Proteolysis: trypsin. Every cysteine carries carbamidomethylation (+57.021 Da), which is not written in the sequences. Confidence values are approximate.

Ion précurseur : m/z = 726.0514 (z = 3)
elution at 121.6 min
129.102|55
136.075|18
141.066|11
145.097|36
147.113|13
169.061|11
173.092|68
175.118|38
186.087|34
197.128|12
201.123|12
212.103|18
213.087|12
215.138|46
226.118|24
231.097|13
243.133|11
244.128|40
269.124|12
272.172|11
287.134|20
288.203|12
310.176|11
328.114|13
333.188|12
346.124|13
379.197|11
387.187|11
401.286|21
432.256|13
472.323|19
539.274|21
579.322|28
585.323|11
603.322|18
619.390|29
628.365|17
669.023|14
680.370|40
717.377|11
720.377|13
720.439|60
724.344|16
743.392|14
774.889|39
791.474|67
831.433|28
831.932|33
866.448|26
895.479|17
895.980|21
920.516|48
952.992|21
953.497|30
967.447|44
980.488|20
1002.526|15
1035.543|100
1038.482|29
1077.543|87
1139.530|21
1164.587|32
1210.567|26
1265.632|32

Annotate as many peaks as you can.
145.097 (a2), 173.092 (b2), 175.118 (y1), 333.188 (y3), 387.187 (b4), 432.256 (y4), 539.274 (y9^2), 579.322 (y5), 603.322 (y10^2), 628.365 (b6), 680.370 (y6), 717.377 (y12^2), 720.377 (parent-NH3^3), 743.392 (b7), 774.889 (y13^2), 831.433 (y14^2), 831.932 (y14^2 13C), 866.448 (y7), 895.479 (y15^2), 895.980 (y15^2 13C), 952.992 (y16^2), 953.497 (b9-H2O), 980.488 (y8), 1002.526 (y17^2), 1077.543 (y9)

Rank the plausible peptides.
TAVDKIDIDKPNWTFVASR
Estimated probability: 99%

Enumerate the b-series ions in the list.
b2, b4, b6 and b7.

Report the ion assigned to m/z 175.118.
The peak at m/z 175.118 comes from y1, that is, the last residue (R), charge 1+.